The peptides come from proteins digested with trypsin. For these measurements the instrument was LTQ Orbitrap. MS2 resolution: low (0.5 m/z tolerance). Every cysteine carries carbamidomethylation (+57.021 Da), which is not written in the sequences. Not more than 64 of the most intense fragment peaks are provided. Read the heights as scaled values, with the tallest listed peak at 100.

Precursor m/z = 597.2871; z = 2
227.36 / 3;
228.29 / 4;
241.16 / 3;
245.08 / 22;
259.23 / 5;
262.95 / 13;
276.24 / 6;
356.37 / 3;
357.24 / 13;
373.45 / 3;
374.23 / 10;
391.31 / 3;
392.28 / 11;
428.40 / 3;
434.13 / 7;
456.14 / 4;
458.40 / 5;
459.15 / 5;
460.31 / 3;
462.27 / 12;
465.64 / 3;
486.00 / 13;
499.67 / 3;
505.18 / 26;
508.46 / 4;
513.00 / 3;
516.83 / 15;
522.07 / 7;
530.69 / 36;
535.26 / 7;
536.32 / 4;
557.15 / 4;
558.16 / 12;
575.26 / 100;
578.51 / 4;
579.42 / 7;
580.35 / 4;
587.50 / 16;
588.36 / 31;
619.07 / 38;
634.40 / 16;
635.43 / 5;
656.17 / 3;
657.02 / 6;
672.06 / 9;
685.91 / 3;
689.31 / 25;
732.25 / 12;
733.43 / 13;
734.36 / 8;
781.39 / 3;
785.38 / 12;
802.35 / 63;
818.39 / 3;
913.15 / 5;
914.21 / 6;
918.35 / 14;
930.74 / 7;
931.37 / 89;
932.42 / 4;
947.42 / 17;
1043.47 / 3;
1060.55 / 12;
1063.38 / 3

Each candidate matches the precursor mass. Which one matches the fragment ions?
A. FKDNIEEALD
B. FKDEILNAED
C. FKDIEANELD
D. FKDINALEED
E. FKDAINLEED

Option: E; peptide: FKDAINLEED. Ion matches (b and y): 9 for A, 8 for B, 7 for C, 11 for D and 15 for E.

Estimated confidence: confident, 99%
Explained peaks:
mz,ion
245.08,y2-H2O
259.23,b2-NH3
262.95,y2
276.24,b2
374.23,b3-NH3
391.31,b3
392.28,y3
434.13,a4
462.27,b4
505.18,y4
530.69,b9 2+
557.15,b5-H2O
558.16,b5-NH3
575.26,b5
588.36,parent-H2O 2+
619.07,y5
689.31,b6
732.25,y6
785.38,b7-NH3 or y7-H2O
802.35,b7
918.35,y8
931.37,b8
932.42,b8 isotope
1043.47,b9-NH3
1060.55,b9